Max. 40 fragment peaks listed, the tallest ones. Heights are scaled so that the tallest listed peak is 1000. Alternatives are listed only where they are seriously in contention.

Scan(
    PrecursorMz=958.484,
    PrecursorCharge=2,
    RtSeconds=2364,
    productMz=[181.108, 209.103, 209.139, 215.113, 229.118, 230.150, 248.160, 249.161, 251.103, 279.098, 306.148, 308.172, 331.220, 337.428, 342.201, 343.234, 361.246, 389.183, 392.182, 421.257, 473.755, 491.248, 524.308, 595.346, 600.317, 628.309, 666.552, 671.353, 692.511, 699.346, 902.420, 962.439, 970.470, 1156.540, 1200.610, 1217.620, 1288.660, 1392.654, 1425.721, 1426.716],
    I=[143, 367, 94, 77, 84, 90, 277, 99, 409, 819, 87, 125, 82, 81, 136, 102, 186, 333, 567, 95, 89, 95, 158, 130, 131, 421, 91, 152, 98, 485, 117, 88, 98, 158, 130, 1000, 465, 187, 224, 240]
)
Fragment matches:
- 181.108: internal-HA-CO
- 209.103: internal-HA
- 230.150: y2-H2O
- 248.160: y2
- 251.103: a2
- 279.098: b2
- 306.148: internal-SFA
- 308.172: internal-VHA
- 343.234: y3-H2O
- 361.246: y3
- 389.183: internal-PYQ
- 392.182: b3
- 421.257: internal-LVHA
- 491.248: b4
- 524.308: y4
- 595.346: y5
- 600.317: a5
- 628.309: b5
- 671.353: a6
- 699.346: b6
- 1156.540: b10-H2O
- 1217.620: y10
- 1288.660: y11
- 1392.654: b12
- 1425.721: y12
- 1426.716: y12 iso1
Leading candidate: DYLVHAPYQSFAYLTK (0.99)
Formula: C92H130N20O25; Monoisotopic mass: 1914.9516 Da; Share of listed intensity explained: 85%; Protein: Polyphosphate kinase (ppk, A5FB84); Protein positions: 336-351; Order taken from the database: D1-Y2, P7-F11, T15-K16

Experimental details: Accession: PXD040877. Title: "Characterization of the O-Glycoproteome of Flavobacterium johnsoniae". Derived from Flavobacterium johnsoniae UW101. Conditions of this sample: strain: UW101; extract: SDS-PAGE gel bands, trypsin digest. The enzyme used for digestion was trypsin. Tandem mass spectra were obtained on Orbitrap Fusion Lumos.